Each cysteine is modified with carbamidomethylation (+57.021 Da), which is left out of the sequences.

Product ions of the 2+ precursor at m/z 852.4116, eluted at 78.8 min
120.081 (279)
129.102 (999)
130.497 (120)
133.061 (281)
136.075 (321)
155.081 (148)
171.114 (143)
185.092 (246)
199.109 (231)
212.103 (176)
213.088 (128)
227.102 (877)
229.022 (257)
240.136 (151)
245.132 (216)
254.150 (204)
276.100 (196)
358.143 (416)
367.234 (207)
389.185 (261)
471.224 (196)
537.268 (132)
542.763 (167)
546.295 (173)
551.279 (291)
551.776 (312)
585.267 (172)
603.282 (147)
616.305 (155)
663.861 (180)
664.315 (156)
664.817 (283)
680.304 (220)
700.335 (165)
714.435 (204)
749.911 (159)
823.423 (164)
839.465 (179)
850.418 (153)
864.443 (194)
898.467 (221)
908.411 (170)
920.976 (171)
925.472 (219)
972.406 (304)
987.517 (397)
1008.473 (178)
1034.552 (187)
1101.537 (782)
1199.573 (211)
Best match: M[Oxidation]QLKPMEINPEMLN (prob. 0.90)
Formula: C72H122N18O23S3; Theoretical neutral mass: 1702.8092 Da; Precursor error: -0.3 ppm; Intensity explained: 32%; Bond coverage: 6 of 13; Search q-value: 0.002; Source protein: Ubiquitin carboxyl-terminal hydrolase isozyme L1 (UCHL1, P09936); Position in protein: 1-14; Stretches of unproven order: M1-Q2, K4-I8, P10-E11, M12-L13
Interpreted peaks: 133.061 is y1+; 212.103 is b2-CH4SO+; 276.100 is b2+; 358.143 is internal PME; 389.185 is b3+; 471.224 is internal PMEI; 542.763 is b9-NH3++; 551.279 is b9++; 551.776 is b9++ iso1; 585.267 is y5-H2O+; 603.282 is y5+; 664.315 is b11++; 987.517 is b8+; 1101.537 is b9+

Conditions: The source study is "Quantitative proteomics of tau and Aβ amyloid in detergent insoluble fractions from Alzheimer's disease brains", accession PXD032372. Organism(s): Homo sapiens. Enzyme used for proteolysis: Lys-N. These are HCD spectra acquired on Orbitrap Eclipse.